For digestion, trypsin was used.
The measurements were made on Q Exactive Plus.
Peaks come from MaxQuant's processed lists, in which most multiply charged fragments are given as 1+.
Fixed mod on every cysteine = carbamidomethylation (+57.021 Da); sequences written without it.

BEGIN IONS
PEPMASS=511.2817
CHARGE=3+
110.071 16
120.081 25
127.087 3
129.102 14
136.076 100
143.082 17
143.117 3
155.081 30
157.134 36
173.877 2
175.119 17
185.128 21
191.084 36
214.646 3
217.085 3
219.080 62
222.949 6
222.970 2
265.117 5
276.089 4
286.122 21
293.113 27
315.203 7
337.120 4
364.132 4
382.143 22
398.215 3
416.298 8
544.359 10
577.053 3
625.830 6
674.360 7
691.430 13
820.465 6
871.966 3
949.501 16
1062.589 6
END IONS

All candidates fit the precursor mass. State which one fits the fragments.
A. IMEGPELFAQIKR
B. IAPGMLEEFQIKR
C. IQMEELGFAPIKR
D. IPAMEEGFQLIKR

B fits best. In terms of matched b and y ions, the counts are 3 for A, 10 for B, 2 for C and 3 for D.

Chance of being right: 99%
Peaks accounted for:
175.12	y1
416.30	y3
544.36	y4
691.43	y5
820.47	y6
949.50	y7
1062.59	y8
625.83	y10^2
674.36	y11^2
185.13	b2
157.13	a2
286.12	internal PGM
120.08	immonium F